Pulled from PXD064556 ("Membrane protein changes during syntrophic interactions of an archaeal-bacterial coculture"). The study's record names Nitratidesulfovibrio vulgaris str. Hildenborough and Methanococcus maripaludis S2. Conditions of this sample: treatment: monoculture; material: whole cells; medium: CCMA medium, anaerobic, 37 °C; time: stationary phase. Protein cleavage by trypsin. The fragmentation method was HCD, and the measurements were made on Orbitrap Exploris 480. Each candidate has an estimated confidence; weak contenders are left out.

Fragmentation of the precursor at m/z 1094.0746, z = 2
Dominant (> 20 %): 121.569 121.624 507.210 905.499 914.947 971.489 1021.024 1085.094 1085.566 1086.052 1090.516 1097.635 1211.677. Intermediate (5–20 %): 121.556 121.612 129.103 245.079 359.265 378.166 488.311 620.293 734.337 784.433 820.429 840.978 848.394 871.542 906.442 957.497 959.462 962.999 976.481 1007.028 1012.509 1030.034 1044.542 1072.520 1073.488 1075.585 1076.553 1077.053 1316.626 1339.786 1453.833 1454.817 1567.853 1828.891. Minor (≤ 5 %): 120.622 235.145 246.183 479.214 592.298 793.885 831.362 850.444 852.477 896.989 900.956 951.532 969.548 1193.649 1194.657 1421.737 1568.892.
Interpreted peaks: 246.18 is y2 +VK, 359.27 is y3 +I, 488.31 is y4 +E, 871.54 is y7 +NRI, 1097.64 is y9 +PE, 1211.68 is y10 +N, 1339.79 is y11 +K, 1453.83 is y12 +N, 1567.85 is y13 +N, 784.43 is y13++, 840.98 is y14++ +I, 905.50 is y15++ +E, 963.00 is y16++ +D, 1044.54 is y17++ +Y, 378.17 is b3 +VYD, 507.21 is b4 +E, 620.29 is b5 +I, 734.34 is b6 +N, 848.39 is b7 +N, 976.48 is b8 +K, 1090.52 is b9 +N, 1316.63 is b11 +PE, 793.89 is b13++ +NR, 1828.89 is b15 +IE, 914.95 is b15++, 971.49 is b16++ +I, 1021.02 is b17++ +V, 129.10 is y1-H2O, 1193.65 is y10-H2O, 1194.66 is y10-NH3, 896.99 is y15-NH3++, 831.36 is b7-NH3, 959.46 is b8-NH3, 1072.52 is b9-H2O, 1073.49 is b9-NH3, 906.44 is b15-NH3++, 1012.51 is b17-NH3++, 235.15 is a2, 479.21 is a4, 592.30 is a5, 1085.57 is precursor-NH3++, 245.08 is DE internal
Rank 1: VYDEINNKNPENRIEIVK
Estimated confidence: secure
PTMs: none; Elemental formula: C95H155N27O32; Precursor error: +0.7 ppm; Explained intensity: 73%; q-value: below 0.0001; Source protein: Uncharacterized protein (MMP1027, Q6LYG4); Species: Methanococcus maripaludis